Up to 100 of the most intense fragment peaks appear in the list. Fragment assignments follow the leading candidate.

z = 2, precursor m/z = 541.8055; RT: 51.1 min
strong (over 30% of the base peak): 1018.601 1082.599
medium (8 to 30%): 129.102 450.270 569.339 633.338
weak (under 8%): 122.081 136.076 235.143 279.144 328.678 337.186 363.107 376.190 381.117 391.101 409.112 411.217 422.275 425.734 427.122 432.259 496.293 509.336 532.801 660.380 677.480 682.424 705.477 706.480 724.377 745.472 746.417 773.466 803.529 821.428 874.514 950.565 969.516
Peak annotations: b3 = 337.186, a4 = 422.275, b7++ = 425.734, b4-H2O = 432.259, b4 = 450.270, precursor-H2O++ = 532.801, y5-CH4SO = 569.339, y5 = 633.338, y6-CH4SO = 682.424, y6 = 746.417, y7 = 874.514, precursor = 1082.599
Sequence: (-17.03)-QPKLPM(+15.99)RTL
Estimated confidence: 99%
Modified residues: cyclisation to pyroglutamate on the N-terminus and oxidation on M6
Molecular formula: C48H83N13O13S
Precursor mass error: +1.0 ppm
Matched intensity: 62%
Backbone bonds with an ion: 4 of 8
Precursor neutral mass: 1081.596 Da
Stretches of unproven order: Q1-P2, P5-R7, T8-L9

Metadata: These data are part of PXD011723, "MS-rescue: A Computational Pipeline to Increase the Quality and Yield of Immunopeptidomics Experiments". organism=Homo sapiens. No protease digestion was performed before the peptides were measured. The instrument used was Orbitrap Fusion Lumos.